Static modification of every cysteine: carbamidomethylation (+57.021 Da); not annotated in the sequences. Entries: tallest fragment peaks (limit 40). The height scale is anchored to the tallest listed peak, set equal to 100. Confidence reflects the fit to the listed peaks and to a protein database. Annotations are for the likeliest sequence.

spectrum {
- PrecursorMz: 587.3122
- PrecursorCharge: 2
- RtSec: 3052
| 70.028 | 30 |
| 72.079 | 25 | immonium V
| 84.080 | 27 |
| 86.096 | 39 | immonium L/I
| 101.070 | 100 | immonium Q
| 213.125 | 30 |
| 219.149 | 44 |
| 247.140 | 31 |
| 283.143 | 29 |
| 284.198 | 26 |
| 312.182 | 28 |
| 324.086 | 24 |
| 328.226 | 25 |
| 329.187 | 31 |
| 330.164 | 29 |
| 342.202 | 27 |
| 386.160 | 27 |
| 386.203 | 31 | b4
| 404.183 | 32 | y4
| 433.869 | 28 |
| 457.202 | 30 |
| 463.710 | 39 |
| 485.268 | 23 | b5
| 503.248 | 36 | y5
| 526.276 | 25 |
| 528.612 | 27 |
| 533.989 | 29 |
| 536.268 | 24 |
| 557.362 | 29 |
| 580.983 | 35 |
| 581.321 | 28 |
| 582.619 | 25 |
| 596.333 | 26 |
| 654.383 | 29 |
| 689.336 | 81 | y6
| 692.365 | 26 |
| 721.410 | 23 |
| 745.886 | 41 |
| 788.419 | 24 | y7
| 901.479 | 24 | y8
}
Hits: {"GSQLVWVGGDR": 0.90}
Formula: C51H80N16O16 | Monoisotopic mass: 1172.5938 Da | Mass error: +13.6 ppm | Cleavages seen: 5 of 10 | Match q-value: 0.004 | From protein: Next to BRCA1 protein 1 (L484_002063, W9RJB5) | Residues: 485-495 | Precursor neutral mass: 1172.610 Da | Order not shown by the fragments: G1-Q3, G8-R11

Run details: This one is from Morus alba. Recorded for this sample: material: suspension culture cells; extract: total protein, phenol extraction, tryptic digest. Proteins were cut into peptides with trypsin. Fragment spectra were generated by CID and measured on 6550 iFunnel Q-TOF LC/MS.